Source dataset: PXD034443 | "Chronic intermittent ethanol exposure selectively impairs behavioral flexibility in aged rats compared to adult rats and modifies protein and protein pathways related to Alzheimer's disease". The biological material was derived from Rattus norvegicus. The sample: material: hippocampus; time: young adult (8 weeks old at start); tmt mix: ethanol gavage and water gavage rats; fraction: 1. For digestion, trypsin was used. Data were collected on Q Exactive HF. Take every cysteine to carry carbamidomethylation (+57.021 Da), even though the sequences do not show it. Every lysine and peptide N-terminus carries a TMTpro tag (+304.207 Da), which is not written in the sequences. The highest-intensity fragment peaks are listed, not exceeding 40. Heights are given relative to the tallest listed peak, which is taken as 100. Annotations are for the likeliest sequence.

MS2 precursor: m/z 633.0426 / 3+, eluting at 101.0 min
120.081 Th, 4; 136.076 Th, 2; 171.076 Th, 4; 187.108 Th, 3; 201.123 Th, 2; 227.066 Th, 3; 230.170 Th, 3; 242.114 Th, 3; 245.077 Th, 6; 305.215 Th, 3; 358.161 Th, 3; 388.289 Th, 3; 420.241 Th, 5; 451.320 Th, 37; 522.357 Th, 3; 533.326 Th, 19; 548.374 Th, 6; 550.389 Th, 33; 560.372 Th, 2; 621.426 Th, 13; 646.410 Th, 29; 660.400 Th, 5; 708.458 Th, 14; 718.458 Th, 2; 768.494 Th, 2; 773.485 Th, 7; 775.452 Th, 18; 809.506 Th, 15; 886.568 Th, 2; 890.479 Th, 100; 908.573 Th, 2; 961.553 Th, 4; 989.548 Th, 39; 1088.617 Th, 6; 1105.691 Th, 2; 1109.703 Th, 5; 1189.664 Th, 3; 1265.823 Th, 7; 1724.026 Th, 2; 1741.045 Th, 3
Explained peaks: int. VT (201.123); int. ED-H2O (227.066); int. ED (245.077); intact tag (305.215); int. LED (358.161); b1 (420.241); y1 (451.320); b2 (533.326); y2 (550.389); y3 (621.426); b3 (646.410); y4 (708.458); b4 (775.452); y5 (809.506); b5 (890.479); y6 (908.573); a6 (961.553); b6 (989.548); b7 (1088.617); b8 (1189.664)
Hits:
1. DILEDVVTSAVK [0.99]
Elemental formula: C72[13C]14H147N15[15N]4O27 | Calculated monoisotopic mass: 1896.1065 Da | Precursor mass error: -0.3 ppm | Explained intensity: 84% | Bond coverage: 11 of 11 | Organism: Rattus norvegicus | Precursor neutral mass: 1896.106 Da | Residues the ladder does not order: none